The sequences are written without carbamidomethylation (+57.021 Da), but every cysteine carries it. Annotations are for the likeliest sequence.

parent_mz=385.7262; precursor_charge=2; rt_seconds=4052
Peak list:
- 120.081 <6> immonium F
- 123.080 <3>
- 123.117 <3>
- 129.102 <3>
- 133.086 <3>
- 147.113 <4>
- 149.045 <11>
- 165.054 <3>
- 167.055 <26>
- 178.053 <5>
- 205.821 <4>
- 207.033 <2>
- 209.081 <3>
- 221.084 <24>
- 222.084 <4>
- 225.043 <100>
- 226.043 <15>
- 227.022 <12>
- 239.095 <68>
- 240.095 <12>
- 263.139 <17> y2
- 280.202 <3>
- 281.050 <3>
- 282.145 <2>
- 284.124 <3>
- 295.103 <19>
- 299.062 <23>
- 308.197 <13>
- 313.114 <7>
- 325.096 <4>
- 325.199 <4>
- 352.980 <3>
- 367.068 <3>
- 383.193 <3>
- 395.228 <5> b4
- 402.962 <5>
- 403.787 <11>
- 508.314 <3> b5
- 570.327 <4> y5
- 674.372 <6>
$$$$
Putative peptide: ISPPLPF
Estimated confidence: tentative
Precursor neutral mass: 769.438 Da

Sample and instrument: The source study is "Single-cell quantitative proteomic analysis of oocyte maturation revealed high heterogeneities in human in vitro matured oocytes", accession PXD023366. The origin of the sample is Homo sapiens. Experimental condition: material: oocyte (single cell); time: germinal vesicle stage; treatment: none (immature). Proteins were cut into peptides with trypsin. MS/MS on Q Exactive HF, fragmentation by HCD.